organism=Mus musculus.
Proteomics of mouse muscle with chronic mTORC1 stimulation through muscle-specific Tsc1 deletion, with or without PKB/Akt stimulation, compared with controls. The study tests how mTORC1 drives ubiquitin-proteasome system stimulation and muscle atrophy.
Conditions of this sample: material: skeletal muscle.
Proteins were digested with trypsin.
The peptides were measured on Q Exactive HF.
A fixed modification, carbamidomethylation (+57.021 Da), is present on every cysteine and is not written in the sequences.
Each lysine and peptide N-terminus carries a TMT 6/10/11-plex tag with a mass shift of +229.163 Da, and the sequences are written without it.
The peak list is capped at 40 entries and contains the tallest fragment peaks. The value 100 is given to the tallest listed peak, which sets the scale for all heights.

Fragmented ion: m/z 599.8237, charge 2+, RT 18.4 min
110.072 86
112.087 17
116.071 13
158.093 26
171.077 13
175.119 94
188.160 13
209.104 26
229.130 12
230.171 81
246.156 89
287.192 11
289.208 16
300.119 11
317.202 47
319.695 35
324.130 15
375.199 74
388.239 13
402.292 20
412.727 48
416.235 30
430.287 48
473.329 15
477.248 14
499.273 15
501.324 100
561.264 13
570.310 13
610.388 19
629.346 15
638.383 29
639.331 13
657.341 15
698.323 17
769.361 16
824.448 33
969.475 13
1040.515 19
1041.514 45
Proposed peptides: {"SLAHADEAR": "almost certain, 99%"}
Modifications: only the fixed ones; Monoisotopic mass: 1197.6305 Da; Precursor error: +2.0 ppm; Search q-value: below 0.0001; Source protein: Unconventional myosin-XVIIIa (Myo18a, Q9JMH9); Position in protein: 865-873; Precursor neutral mass: 1197.633 Da
Ions assigned: 501.324 [b3] | 175.119 [y1] | 246.156 [y2] | 110.072 [Imm-H] | 230.171 [whole tag] | 375.199 [y3] | 430.287 [b2] | 412.727 [b6++] | 317.202 [b1] | 319.695 [b4++] | 824.448 [b6] | 638.383 [b4] | 209.104 [int. AH] | 158.093 [y1-NH3] | 402.292 [a2] | 610.388 [a4] | 112.087 [Imm-R-NH3] | 698.323 [y6] | 289.208 [a1] | 769.361 [y7] | 324.130 [int. HAD] | 473.329 [a3] | 477.248 [b7++] | 561.264 [y5] | 229.130 [y2-NH3]